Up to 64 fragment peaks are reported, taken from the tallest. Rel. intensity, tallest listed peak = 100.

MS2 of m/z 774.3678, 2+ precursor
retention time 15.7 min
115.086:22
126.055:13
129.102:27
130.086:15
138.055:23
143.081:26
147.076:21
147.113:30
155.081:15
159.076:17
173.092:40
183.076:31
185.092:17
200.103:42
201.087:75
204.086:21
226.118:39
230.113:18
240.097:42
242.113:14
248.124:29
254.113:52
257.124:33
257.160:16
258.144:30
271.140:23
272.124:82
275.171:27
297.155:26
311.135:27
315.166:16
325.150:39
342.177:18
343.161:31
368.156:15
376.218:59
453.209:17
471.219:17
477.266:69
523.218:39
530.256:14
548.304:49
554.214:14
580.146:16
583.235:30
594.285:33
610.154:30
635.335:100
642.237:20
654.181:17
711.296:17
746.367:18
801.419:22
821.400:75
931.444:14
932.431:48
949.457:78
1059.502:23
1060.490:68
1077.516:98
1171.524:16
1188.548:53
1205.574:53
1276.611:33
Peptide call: EAAAQQQE[+57.0215]SATTQK
Confidence: very likely
Formula: C61H102N20O27
Calculated monoisotopic mass: 1546.7223 Da
Precursor mass error: -0.8 ppm
Bond coverage: 12 of 13
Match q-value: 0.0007
Protein's organism: Bos taurus
Measured neutral mass: 1546.721 Da
Residues the ladder does not order: E1-A2
Ions assigned:
635.335	y6
1077.516	y9
272.124	b3
949.457	y8
821.400	y7
201.087	b2
477.266	y4
1060.490	y9-NH3
376.218	y3
1205.574	y10
1188.548	y10-NH3
254.113	b3-H2O
548.304	y5
932.431	y8-NH3
200.103	AQ internal
173.092	a2
325.150	b4-H2O
1276.611	y11
257.124	QQ internal
594.285	y10-H2O++
183.076	b2-H2O
343.161	b4
147.113	y1
258.144	y2-NH3
275.171	y2
129.102	y1-H2O
143.081	AA internal
1059.502	y9-H2O
271.140	AAQ internal
115.086	AA-CO internal
230.113	TQ internal
342.177	AAAQ internal
453.209	b5-H2O
159.076	SA internal
471.219	b5
257.160	y2-H2O
315.166	a4
130.086	y1-NH3
931.444	y8-H2O
530.256	y9-H2O++

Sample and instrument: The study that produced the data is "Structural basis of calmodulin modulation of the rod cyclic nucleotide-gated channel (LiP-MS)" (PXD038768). The sample under study is from Bos taurus. Experimental condition: material: rod outer segment membranes. Digestion protease: trypsin. Instrument and fragmentation method: Orbitrap Exploris 480, HCD.